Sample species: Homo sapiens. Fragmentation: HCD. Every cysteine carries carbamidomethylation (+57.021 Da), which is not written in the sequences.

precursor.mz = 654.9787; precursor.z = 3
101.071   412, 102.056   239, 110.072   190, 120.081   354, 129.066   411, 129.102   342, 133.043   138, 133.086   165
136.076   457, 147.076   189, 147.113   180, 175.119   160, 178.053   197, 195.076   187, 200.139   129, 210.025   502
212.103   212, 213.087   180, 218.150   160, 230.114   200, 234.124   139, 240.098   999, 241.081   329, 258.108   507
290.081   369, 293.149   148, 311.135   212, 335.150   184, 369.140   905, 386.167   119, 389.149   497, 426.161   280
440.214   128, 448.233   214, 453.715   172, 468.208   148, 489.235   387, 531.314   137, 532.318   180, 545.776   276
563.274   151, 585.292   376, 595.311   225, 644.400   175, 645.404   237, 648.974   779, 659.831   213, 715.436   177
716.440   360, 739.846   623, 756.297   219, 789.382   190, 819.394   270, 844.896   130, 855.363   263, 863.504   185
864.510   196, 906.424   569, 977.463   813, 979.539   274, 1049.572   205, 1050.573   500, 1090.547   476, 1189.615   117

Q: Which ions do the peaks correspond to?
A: 175.119: y1+, 335.150: y2+, 448.233: y3+, 585.292: y4+, 293.149: y4++, 819.394: y6+, 906.424: y7+, 453.715: y7++, 977.463: y8+, 489.235: y8++, 1090.547: y9+, 545.776: y9++, 1189.615: y10+, 595.311: y10++, 659.831: y11++, 739.846: y12++, 789.382: y13++, 258.108: b2+, 386.167: b3+, 844.896: y14-NH3++, 240.098: b2-H2O+, 241.081: b2-NH3+, 369.140: b3-NH3+, 468.208: b4-NH3+, 756.297: b6-H2O+, 855.363: b7-H2O+, 101.071: a1+, 230.114: a2+, 648.974: prec-H2O+++, 290.081: internal CE, 389.149: internal VCE, 102.056: immonium E, 110.072: immonium H, 133.043: immonium C(cam), 136.076: immonium Y

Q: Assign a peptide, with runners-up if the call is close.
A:
1. QEQVCEVIASYAHLCR | 0.99